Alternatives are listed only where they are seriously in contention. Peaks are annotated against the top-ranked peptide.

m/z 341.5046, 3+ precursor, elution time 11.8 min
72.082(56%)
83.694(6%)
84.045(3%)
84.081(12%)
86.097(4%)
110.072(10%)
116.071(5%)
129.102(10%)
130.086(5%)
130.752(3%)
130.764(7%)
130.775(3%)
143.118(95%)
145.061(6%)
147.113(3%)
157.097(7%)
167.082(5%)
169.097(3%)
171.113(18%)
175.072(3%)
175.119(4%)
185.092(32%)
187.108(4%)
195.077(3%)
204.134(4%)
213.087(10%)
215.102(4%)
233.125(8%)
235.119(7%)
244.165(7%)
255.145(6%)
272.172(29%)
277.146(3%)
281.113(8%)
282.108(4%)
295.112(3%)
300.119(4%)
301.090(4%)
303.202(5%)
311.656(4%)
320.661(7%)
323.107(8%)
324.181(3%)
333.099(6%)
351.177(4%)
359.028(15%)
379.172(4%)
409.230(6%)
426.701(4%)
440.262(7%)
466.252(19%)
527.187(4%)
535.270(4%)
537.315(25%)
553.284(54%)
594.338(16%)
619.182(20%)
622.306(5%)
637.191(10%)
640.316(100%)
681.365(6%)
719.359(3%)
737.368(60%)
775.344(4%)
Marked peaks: {"immonium V": 72.082, "immonium H": 110.072, "a2": 143.118, "internal-SG": 145.061, "internal-PS-CO": 157.097, "internal-PS-H2O": 167.082, "b2": 171.113, "internal-SS": 175.072, "y1": 175.119, "internal-PS": 185.092, "internal-VD-CO": 187.108, "internal-DP": 213.087, "internal-VD": 215.102, "internal-HP": 235.119, "y2-NH3": 255.145, "y2": 272.172, "y5++": 277.146, "internal-DPS-H2O": 282.108, "internal-DPS": 300.119, "y6-H2O++": 311.656, "y6++": 320.661, "internal-SGHP": 379.172, "y3": 409.230, "y8++": 426.701, "y4": 466.252, "y5-H2O": 535.270, "y5": 553.284, "y6-H2O": 622.306, "y6": 640.316, "y7-H2O": 719.359, "y7": 737.368}
Assignment: AVDPSSGHPR [firm, 99%]
Modifications: none | Molecular formula: C42H67N15O15 | Explained intensity: 71% | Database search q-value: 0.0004 | From protein: Cilia- and flagella-associated protein 97 (CFAP97, Q9P2B7) | Taxon: Homo sapiens

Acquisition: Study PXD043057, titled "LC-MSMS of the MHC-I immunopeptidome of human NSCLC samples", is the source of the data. organism=Homo sapiens. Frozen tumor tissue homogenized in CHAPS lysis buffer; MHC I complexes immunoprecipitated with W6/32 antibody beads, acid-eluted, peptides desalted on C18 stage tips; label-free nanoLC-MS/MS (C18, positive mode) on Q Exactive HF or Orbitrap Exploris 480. Recorded for this sample: material: lung tumor tissue; clinical group: non-small cell lung carcinoma; extract: MHC class I immunoprecipitation (W6/32), eluted peptides. The experiment did not involve protease digestion of the sample.